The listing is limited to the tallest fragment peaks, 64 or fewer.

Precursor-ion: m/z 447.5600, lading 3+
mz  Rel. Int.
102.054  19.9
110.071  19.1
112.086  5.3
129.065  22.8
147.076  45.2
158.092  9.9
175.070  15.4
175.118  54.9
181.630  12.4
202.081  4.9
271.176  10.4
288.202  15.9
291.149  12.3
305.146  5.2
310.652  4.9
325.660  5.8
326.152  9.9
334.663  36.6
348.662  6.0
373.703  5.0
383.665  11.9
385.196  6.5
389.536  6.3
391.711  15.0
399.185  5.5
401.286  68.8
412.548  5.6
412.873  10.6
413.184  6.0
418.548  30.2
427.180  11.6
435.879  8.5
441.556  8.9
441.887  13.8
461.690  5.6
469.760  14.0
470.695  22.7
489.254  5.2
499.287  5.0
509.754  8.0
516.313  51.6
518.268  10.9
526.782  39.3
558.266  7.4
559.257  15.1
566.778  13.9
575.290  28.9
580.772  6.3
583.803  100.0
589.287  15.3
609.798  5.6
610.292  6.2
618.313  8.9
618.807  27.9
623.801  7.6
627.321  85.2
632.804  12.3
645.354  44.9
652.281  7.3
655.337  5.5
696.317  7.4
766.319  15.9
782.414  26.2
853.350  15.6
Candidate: SSNNRHEDLLR
Reliability: 99%
Alternative assignments: none close
Mods: none; Formula: C53H89N21O20; Calculated mass: 1339.6593 Da; Precursor neutral mass: 1339.658 Da
Fragment annotation: 102.054 (immonium E), 110.071 (immonium H), 112.086 (immonium R-NH3), 147.076 (a2), 158.092 (y1-NH3), 175.070 (b2), 175.118 (y1), 202.081 (internal SN), 271.176 (y2-NH3), 288.202 (y2), 348.662 (b6^2), 385.196 (internal NNR), 389.536 (y9^3), 391.711 (y6^2), 401.286 (y3), 413.184 (b7^2), 418.548 (y10^3), 441.556 (precursor-H2O^3), 441.887 (precursor-NH3^3), 461.690 (b8-H2O^2), 469.760 (y7^2), 470.695 (b8^2), 499.287 (y4-NH3), 516.313 (y4), 518.268 (y8-NH3^2), 526.782 (y8^2), 559.257 (b5), 575.290 (y9-NH3^2), 583.803 (y9^2), 618.313 (y10-H2O^2), 618.807 (y10-NH3^2), 627.321 (y10^2), 645.354 (y5), 696.317 (b6), 782.414 (y6)

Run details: Sample source (organism): Arabidopsis thaliana. The sample: genotype: DCS3 overexpression (HA tag); treatment: immunoprecipitation bait DCS3 (HA tag). Enzyme: trypsin. Run on Orbitrap Fusion, fragmented with HCD.